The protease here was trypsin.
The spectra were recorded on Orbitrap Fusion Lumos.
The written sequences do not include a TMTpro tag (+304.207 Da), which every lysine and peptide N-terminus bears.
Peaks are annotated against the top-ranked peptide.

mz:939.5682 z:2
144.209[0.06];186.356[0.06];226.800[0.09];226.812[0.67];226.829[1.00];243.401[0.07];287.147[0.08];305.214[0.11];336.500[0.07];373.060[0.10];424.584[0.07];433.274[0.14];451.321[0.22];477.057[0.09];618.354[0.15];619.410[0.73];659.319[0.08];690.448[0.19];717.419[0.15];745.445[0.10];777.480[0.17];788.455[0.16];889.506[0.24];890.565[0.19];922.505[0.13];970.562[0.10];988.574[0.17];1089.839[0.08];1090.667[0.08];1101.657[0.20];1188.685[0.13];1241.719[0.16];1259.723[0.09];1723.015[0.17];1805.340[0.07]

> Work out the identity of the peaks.
305.214 whole tag, 433.274 b1, 451.321 y1, 618.354 b3, 619.410 y3, 690.448 y4, 717.419 b4, 777.480 y5, 788.455 b5, 889.506 b6, 890.565 y6, 970.562 b7-H2O, 988.574 b7, 1090.667 y8, 1101.657 b8, 1188.685 b9, 1241.719 b10-H2O, 1259.723 b10

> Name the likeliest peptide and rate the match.
QGQVATVLSAPAK (firm)

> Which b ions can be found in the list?
b1, b3, b4, b5, b6, b7, b8, b9 and b10.